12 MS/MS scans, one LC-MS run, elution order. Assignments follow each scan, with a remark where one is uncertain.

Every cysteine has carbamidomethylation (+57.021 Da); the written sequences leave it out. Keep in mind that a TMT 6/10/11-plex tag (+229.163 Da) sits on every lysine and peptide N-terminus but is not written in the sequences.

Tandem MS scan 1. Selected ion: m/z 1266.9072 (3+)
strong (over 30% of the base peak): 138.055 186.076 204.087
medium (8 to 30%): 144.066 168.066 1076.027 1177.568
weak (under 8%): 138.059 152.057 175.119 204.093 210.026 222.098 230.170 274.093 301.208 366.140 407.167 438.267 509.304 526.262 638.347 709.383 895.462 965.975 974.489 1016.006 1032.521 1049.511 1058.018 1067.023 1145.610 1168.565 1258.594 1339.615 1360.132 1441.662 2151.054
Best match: AHAEAWHLYNSTYR plus an N-glycan near 1851 Da; its composition is open
Certainty: probable
Observed mass: 3797.700 Da
Fragment ions: 204.087 [oxonium HexNAc]; 138.055 [oxonium HexNAc fragment]; 186.076 [oxonium HexNAc-H2O]; 168.066 [oxonium HexNAc-2H2O]; 1076.027 [Y1++]; 144.066 [oxonium HexNAc fragment]; 1177.568 [Y2++]; 366.140 [oxonium HexHexNAc]; 638.347 [b4]; 974.489 [Y0++]; 709.383 [b5]; 1258.594 [Y3++]; 438.267 [b2]; 895.462 [b6]; 230.170 [intact tag]; 301.208 [b1]; 1032.521 [b7]; 509.304 [b3]; 2151.054 [Y1]; 175.119 [y1]; 1145.610 [b8]; 1339.615 [Y4++]; 526.262 [y4]

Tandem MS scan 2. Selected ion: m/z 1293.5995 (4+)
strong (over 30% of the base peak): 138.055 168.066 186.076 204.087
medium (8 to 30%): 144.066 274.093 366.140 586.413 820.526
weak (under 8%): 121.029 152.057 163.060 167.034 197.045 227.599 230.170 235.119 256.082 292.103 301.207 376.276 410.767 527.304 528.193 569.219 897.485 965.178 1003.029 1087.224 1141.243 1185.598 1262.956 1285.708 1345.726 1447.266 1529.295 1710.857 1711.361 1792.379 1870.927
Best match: APEPVEIRENSTDPHPIK plus an N-glycan near 2684 Da; its composition is open
Certainty: probable
Observed mass: 5170.369 Da
Fragment ions: 138.055 [oxonium HexNAc fragment]; 204.087 [oxonium HexNAc]; 168.066 [oxonium HexNAc-2H2O]; 186.076 [oxonium HexNAc-H2O]; 366.140 [oxonium HexHexNAc]; 820.526 [y5]; 144.066 [oxonium HexNAc fragment]; 586.413 [y3]; 274.093 [oxonium NeuAc-H2O]; 1345.726 [Y1++]; 292.103 [oxonium NeuAc]; 1447.266 [Y2++]; 235.119 [internal PH]; 376.276 [y1]; 965.178 [Y2+++]; 230.170 [intact tag]; 897.485 [Y1+++]; 410.767 [y5++]; 301.207 [b1]; 528.193 [oxonium Hex2HexNAc]; 527.304 [b3]

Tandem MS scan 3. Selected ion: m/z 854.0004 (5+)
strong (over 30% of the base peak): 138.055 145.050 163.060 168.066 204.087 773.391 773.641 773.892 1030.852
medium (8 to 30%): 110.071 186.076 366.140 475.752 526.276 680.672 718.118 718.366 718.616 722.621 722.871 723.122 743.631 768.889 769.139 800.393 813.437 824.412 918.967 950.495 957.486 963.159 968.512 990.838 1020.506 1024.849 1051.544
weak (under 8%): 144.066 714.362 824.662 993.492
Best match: FTFTSHTPGEHQICLHSNSTK plus an N-glycan near 1379 Da; its composition is open
Certainty: probable
Observed mass: 4264.966 Da
Fragment ions: 138.055 [oxonium HexNAc fragment]; 204.087 [oxonium HexNAc]; 1030.852 [Y1+++]; 773.641 [Y1++++ isotope]; 168.066 [oxonium HexNAc-2H2O]; 773.892 [Y1++++ 2nd isotope]; 773.391 [Y1++++]; 110.071 [Imm-H]; 526.276 [b7++]; 186.076 [oxonium HexNAc-H2O]; 813.437 [b5]; 963.159 [Y0+++]; 768.889 [y11-NH3++]; 1051.544 [b7]; 366.140 [oxonium HexHexNAc]; 722.871 [Y0++++ isotope]; 723.122 [Y0++++ 2nd isotope]; 475.752 [b6++]; 918.967 [y14++]; 722.621 [Y0++++]; 950.495 [b6]; 800.393 [b12++]; 993.492 [b15++]; 144.066 [oxonium HexNAc fragment]

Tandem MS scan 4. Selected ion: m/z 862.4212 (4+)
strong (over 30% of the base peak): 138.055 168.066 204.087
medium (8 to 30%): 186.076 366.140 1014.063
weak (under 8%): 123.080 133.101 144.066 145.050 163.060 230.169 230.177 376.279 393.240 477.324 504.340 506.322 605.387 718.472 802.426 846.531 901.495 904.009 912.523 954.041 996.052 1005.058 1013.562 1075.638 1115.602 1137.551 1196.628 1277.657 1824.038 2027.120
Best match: YLNETQQLTQK with an N-glycan of about 1623 Da, composition not settled
Certainty: probable
Observed mass: 3445.656 Da
Fragment ions: 138.055 [oxonium HexNAc fragment]; 204.087 [oxonium HexNAc]; 168.066 [oxonium HexNAc-2H2O]; 1014.063 [Y1++]; 366.140 [oxonium HexHexNAc]; 186.076 [oxonium HexNAc-H2O]; 144.066 [oxonium HexNAc fragment]; 912.523 [Y0++]; 605.387 [y3]; 376.279 [y1]; 1115.602 [Y2++]; 1196.628 [Y3++]; 2027.120 [Y1]; 1277.657 [Y4++]; 504.340 [y2]; 718.472 [y4]; 393.240 [b1]; 1824.038 [Y0]; 506.322 [b2]; 1075.638 [y7]; 846.531 [y5]

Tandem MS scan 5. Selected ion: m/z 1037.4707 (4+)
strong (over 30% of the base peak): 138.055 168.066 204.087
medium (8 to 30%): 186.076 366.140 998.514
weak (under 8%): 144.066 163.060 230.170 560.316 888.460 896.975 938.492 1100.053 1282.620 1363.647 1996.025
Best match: no reliable match
Observed mass: 4145.854 Da

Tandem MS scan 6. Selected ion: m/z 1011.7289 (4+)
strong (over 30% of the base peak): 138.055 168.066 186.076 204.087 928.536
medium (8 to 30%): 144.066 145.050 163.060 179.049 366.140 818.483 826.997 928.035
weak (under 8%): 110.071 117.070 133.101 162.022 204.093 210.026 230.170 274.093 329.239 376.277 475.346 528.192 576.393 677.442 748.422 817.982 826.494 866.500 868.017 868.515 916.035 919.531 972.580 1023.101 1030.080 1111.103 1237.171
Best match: VFGSQNLTTVK plus an N-glycan near 2392 Da; its composition is open
Certainty: probable
Observed mass: 4042.886 Da
Fragment ions: 138.055 [oxonium HexNAc fragment]; 204.087 [oxonium HexNAc]; 928.536 [Y1++ isotope]; 168.066 [oxonium HexNAc-2H2O]; 186.076 [oxonium HexNAc-H2O]; 928.035 [Y1++]; 366.140 [oxonium HexHexNAc]; 144.066 [oxonium HexNAc fragment]; 826.997 [Y0++ isotope]; 376.277 [y1]; 230.170 [intact tag]; 826.494 [Y0++]; 274.093 [oxonium NeuAc-H2O]; 677.442 [y4]; 576.393 [y3]; 329.239 [b1]; 475.346 [y2]; 748.422 [b5]; 528.192 [oxonium Hex2HexNAc]

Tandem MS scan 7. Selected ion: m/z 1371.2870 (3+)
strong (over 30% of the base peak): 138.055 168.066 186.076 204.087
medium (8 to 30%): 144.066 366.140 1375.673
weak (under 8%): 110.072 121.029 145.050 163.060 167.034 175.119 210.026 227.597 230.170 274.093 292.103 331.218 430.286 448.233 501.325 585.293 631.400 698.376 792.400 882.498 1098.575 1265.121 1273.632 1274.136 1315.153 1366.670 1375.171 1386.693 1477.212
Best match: TVANLSGCEATDSEALIHCLR carrying about 1566 Da of N-glycan of unsettled composition
Certainty: probable
Observed mass: 4110.839 Da
Fragment ions: 138.055 [oxonium HexNAc fragment]; 204.087 [oxonium HexNAc]; 186.076 [oxonium HexNAc-H2O]; 168.066 [oxonium HexNAc-2H2O]; 144.066 [oxonium HexNAc fragment]; 366.140 [oxonium HexHexNAc]; 1375.673 [Y1++ isotope]; 1274.136 [Y0++ isotope]; 1375.171 [Y1++]; 585.293 [y4]; 230.170 [intact tag]; 1098.575 [y9]; 1273.632 [Y0++]; 175.119 [y1]; 698.376 [y5]; 448.233 [y3]; 882.498 [y7]; 331.218 [b1]; 110.072 [Imm-H]; 430.286 [b2]; 501.325 [b3]

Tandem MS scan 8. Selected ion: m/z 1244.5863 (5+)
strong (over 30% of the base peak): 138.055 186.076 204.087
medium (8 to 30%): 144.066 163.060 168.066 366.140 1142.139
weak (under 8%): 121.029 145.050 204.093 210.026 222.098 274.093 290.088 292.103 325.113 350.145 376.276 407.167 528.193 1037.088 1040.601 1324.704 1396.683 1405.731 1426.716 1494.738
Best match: unidentified
Observed mass: 6217.895 Da

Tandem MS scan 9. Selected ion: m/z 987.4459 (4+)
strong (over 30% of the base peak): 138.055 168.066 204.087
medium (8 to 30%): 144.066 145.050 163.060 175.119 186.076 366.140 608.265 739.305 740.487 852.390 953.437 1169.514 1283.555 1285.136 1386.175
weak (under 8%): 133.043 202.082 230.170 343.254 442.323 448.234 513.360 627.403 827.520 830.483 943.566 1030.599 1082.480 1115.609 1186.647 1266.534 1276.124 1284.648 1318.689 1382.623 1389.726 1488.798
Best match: unidentified
Observed mass: 3945.754 Da

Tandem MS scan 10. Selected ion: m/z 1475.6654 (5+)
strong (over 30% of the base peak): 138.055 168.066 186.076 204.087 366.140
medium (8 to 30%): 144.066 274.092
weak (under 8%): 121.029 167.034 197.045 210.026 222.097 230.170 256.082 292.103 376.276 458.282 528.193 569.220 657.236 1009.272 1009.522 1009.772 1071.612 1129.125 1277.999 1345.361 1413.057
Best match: not identified
Observed mass: 7373.291 Da

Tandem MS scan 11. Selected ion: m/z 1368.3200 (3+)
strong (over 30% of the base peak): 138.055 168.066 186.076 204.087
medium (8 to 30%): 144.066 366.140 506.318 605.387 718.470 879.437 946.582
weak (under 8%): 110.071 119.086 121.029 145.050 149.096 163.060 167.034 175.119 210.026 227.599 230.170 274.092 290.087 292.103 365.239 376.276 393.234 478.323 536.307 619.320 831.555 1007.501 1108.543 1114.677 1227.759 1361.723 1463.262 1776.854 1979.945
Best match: YIVILDPAISGNETQPYPAFER carrying about 1379 Da of N-glycan of unsettled composition, taking the precursor as the M+2 isotope peak
Certainty: probable
Observed mass: 4101.938 Da
Fragment ions: 138.055 [oxonium HexNAc fragment]; 204.087 [oxonium HexNAc]; 168.066 [oxonium HexNAc-2H2O]; 186.076 [oxonium HexNAc-H2O]; 946.582 [b6]; 366.140 [oxonium HexHexNAc]; 144.066 [oxonium HexNAc fragment]; 605.387 [b3]; 718.470 [b4]; 879.437 [y7]; 506.318 [b2]; 831.555 [b5]; 393.234 [b1]; 230.170 [intact tag]; 619.320 [y5]; 1463.262 [Y1++]; 175.119 [y1]; 1114.677 [b8]; 1227.759 [b9]; 1108.543 [y9]; 1361.723 [Y0++]; 1007.501 [y8]; 365.239 [a1]; 1776.854 [y16]; 478.323 [a2]

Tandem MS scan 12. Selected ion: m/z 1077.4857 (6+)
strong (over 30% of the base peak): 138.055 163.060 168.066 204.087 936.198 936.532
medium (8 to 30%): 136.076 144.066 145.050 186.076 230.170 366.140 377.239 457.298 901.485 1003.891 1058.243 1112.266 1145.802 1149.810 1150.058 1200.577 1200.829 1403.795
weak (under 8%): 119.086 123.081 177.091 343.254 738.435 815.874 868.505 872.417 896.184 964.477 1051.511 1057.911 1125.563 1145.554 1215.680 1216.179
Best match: no reliable match
Observed mass: 6458.871 Da

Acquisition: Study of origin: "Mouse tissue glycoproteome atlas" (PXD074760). Sample species: Mus musculus. Sample conditions: strain: C57BL/6N; material: small intestine; extract: glycopeptide enriched (ZIC-HILIC); sex: 5 male and 5 female mice plus pooled reference in one TMT set. The digestion used trypsin. Data were collected with HCD fragmentation on Orbitrap Exploris 240.